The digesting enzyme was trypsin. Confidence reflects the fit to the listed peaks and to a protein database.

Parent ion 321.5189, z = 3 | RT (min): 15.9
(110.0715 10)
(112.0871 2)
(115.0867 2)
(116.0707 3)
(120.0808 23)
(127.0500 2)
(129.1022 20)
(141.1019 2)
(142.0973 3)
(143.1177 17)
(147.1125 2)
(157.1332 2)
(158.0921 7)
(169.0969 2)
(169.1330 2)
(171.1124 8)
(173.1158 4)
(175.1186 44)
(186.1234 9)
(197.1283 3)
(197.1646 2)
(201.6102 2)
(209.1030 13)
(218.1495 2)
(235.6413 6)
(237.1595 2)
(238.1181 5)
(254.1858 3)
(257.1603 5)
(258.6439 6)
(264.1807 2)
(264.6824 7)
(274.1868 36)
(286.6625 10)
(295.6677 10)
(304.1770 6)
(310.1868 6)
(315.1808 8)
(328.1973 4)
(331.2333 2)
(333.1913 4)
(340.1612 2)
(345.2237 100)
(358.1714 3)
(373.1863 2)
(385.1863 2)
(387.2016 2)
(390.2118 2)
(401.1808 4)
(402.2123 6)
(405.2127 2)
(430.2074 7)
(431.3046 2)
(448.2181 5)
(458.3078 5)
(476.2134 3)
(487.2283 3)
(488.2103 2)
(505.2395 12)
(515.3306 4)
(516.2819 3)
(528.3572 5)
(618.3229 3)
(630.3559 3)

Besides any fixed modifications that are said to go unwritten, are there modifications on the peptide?
No, none.

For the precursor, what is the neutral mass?
Neutral mass: 961.535 Da; formula: (m/z − 1.00728) × 3.

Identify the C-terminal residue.
Arginine (R).

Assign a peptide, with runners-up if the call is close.
* GKFDGLAVR, very high, 99%

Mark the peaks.
345.22 is y3+ | 175.12 is y1+ | 274.19 is y2+ | 120.08 is F immonium | 143.12 is int. GL-CO | 505.24 is b5+ | 186.12 is b2+ | 171.11 is int. GL | 315.18 is b3-H2O+ | 158.09 is y1-NH3+ | 430.21 is b4-H2O+ | 458.31 is y4+ | 257.16 is y2-NH3+ | 448.22 is b4+ | 515.33 is y5+ | 333.19 is b3+ | 328.20 is y3-NH3+ | 173.12 is y3++ | 630.36 is y6+ | 618.32 is b6+ | 487.23 is b5-H2O+ | 488.21 is b5-NH3+ | 112.09 is R-NH3 immonium | 169.10 is b2-NH3+

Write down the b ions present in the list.
b2, b3, b4, b5 and b6.